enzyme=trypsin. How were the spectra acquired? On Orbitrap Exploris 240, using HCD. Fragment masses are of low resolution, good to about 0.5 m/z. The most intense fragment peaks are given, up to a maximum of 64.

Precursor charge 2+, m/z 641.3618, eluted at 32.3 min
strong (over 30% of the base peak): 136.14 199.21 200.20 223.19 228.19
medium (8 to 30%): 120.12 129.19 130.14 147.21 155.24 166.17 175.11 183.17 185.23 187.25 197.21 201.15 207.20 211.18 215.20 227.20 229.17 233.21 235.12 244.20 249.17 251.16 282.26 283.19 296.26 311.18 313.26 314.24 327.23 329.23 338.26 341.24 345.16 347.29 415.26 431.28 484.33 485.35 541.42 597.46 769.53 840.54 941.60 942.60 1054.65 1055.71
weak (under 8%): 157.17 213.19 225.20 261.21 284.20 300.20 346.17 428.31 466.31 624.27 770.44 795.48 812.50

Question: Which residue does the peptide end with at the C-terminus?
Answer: Lysine, written K.

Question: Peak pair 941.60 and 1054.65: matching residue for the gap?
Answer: The two peaks differ by 113.05; this matches leucine or isoleucine (L/I), residue mass 113.08.

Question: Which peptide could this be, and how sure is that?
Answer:
1. NLLTNELHSIK - 0.99

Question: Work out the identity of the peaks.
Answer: y1+ at 147.21, y3+ at 347.29, y4+ at 484.33, y5+ at 597.46, y7+ at 840.54, y8+ at 941.60, y9+ at 1054.65, b2+ at 228.19, b3+ at 341.24, y1-H2O+ at 129.19, y3-H2O+ at 329.23, y4-H2O+ at 466.31, b2-NH3+ at 211.18, a2+ at 200.20, a3+ at 313.26, y8+ isotope at 942.60, y9+ isotope at 1055.71

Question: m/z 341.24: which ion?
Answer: m/z 341.24 represents b3+, namely the first 3 residues (NLL), charge 1+.

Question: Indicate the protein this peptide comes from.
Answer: 3-hydroxyisobutyryl-CoA hydrolase, mitochondrial (412796, A0A7M7GYA0), residues 421 to 431.

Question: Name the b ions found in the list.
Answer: b2 and b3.

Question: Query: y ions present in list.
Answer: y1, y3, y4, y5, y7, y8 and y9.